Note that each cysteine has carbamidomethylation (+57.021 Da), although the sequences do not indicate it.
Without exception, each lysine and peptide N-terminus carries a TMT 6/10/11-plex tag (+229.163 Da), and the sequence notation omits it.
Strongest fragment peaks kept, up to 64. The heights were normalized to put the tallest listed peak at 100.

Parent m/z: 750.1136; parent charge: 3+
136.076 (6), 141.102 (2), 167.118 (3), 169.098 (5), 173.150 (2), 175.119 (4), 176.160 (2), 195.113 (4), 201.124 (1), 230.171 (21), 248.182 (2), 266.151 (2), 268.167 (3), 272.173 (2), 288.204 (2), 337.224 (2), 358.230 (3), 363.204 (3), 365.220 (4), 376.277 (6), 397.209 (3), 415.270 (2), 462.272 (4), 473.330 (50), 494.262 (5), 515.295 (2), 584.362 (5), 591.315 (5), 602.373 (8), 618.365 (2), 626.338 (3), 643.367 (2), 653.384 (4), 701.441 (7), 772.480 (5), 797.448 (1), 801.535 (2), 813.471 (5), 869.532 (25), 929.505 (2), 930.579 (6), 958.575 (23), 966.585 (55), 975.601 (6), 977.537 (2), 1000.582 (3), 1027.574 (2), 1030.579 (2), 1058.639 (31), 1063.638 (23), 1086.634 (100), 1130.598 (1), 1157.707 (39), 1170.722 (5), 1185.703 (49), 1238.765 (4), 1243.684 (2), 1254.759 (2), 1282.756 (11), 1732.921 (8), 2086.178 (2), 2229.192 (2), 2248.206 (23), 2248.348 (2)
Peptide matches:
#1 QNKEQVPPPAVEPK (firm, 99%)
Backbone bonds with an ion: 12 of 13
Protein match: Transmembrane protein 214 (TMEM214, Q6NUQ4)
Residues: 71-84
Order not fixed by the main ion series: N2-K3
Ions assigned:
1086.634: b5+
966.585: y7+
473.330: y2+
1185.703: b6+
1157.707: a6+
1058.639: a5+
869.532: y6+
958.575: b4+
1063.638: y8+
230.171: whole tag
1282.756: b7+
602.373: y3+
701.441: y4+
376.277: y1+
930.579: a4+
772.480: y5+
494.262: int. PPAVE
169.098: int. PA
584.362: y3-H2O+
591.315: int. PPPAVE
195.113: int. PP
365.220: int. PPAV
462.272: int. PPPAV
363.204: int. PPPA
167.118: int. PP-CO
397.209: int. PAVE
358.230: b1+
268.167: int. PAV
266.151: int. PPA
801.535: a3+
141.102: int. PA-CO
415.270: b3++
2248.348: p+
1254.759: a7+

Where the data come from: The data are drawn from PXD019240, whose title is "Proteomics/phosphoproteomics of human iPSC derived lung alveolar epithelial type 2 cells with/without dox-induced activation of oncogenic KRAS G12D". In terms of species, the sample is from Homo sapiens. Recorded for this sample: strain: iPSC line with NKX2-1 GFP and SFTPC tdTomato reporters; material: iPSC-derived alveolar epithelial type 2 cells; genotype: doxycycline-inducible KRAS G12D in AAVS1; extract: whole proteome; tmt mix: doxycycline vs vehicle. Peptides were produced with trypsin as the protease. Analysis was carried out on Q Exactive HF-X. Fragment peaks have been charge-reduced to 1+ wherever their charge could be determined.